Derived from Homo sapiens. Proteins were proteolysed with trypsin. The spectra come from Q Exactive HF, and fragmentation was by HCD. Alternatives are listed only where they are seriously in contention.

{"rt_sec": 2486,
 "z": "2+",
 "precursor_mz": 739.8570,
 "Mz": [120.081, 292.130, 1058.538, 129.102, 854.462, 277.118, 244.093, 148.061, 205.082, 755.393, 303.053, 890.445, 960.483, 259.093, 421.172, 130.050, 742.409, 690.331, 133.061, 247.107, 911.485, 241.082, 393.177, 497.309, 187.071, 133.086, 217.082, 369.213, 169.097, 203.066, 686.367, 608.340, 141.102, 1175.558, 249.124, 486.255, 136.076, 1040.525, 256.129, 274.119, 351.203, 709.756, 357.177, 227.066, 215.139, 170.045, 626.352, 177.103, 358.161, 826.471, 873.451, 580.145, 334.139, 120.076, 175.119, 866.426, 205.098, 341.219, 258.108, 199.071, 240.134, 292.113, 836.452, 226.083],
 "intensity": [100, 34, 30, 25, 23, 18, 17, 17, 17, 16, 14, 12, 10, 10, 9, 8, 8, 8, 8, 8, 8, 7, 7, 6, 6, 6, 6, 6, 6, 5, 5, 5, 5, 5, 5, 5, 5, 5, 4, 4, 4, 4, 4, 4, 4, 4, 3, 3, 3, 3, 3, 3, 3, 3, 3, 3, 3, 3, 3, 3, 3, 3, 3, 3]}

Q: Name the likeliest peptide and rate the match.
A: SGFEPASLKEEVGE (very strong)

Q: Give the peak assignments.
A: 120.081 imm(F), 130.050 y1-H2O, 141.102 internal PA-CO, 148.061 y1, 169.097 internal PA, 177.103 internal GF-CO, 187.071 y2-H2O, 205.082 y2, 205.098 internal GF, 241.082 internal EE-H2O, 249.124 internal FE-CO, 256.129 internal PAS, 259.093 internal EE, 274.119 b3-H2O, 277.118 internal FE, 292.130 b3, 334.139 internal GFE, 358.161 internal EEV, 369.213 internal PASL, 393.177 a4, 421.172 b4, 486.255 internal KEEV, 497.309 internal PASLK, 626.352 internal PASLKE, 690.331 y6, 890.445 y8, 1040.525 y10-H2O, 1058.538 y10, 1175.558 b11

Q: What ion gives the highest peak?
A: m/z 120.081 is due to imm(F), that is, the immonium ion of phenylalanine.

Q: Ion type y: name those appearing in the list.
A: y1, y2, y6, y8 and y10.